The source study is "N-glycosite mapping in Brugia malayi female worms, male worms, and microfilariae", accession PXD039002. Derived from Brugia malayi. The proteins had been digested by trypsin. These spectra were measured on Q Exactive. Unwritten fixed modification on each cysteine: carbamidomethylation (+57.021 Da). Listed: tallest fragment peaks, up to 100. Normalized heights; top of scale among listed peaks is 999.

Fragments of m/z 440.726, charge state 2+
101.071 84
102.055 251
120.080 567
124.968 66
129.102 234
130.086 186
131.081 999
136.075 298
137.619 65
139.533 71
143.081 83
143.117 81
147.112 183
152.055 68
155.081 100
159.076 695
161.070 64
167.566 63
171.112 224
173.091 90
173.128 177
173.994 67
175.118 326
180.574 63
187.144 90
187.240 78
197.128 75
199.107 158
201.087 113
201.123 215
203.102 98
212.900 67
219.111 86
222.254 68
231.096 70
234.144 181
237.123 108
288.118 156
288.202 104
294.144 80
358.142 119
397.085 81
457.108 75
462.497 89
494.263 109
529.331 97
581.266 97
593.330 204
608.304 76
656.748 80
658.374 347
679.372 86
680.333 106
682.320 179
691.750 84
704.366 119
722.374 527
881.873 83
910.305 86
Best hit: SAEVM[Oxidation]LSK
Certainty: 99%
Mods: oxidation on M5; Intensity explained: 45%; Precursor neutral mass: 879.437 Da; Residues whose order the peaks leave open: S1-A2, M5-L6
Matched peaks: E immonium 102.055, y1-H2O 129.102, y1-NH3 130.086, a2 131.081, y1 147.112, b2 159.076, y2 234.144, b3 288.118, y4 494.263, y5-CH4SO 529.331, y5 593.330, y6-CH4SO 658.374, y6-H2O 704.366, y6 722.374